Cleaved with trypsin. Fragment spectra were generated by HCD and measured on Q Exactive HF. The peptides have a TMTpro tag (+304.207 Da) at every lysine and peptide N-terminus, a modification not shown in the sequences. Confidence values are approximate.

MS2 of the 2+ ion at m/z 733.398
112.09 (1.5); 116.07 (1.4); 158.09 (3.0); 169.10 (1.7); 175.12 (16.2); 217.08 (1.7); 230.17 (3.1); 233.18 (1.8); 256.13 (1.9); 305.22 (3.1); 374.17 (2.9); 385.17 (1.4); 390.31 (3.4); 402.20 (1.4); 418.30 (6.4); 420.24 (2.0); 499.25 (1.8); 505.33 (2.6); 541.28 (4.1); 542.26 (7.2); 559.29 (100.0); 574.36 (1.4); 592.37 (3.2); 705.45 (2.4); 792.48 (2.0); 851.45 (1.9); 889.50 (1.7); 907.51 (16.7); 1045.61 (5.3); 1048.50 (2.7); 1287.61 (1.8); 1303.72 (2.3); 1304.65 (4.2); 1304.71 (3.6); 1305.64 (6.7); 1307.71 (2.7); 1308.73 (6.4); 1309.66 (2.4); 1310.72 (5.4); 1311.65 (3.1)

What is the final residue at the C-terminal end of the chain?
R = arginine.

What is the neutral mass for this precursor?
Take the m/z, subtract 1.00728, multiply what remains by 2, and you get 1464.781 Da.

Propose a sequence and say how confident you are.
LSSLSDPASER 0.99

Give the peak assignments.
112.09 imm(R-NH3), 158.09 y1-NH3, 169.10 internal-PA, 175.12 y1, 217.08 internal-SE, 256.13 internal-PAS, 305.22 whole tag, 374.17 y3-NH3, 385.17 internal-PASE, 390.31 a1, 418.30 b1, 505.33 b2, 541.28 y5-H2O, 542.26 y5-NH3, 559.29 y5, 574.36 b3-H2O, 592.37 b3, 705.45 b4, 792.48 b5, 889.50 b6-H2O, 907.51 b6, 1048.50 y10

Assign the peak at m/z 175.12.
At m/z 175.12: y1, corresponding to the last residue (R), charge 1+.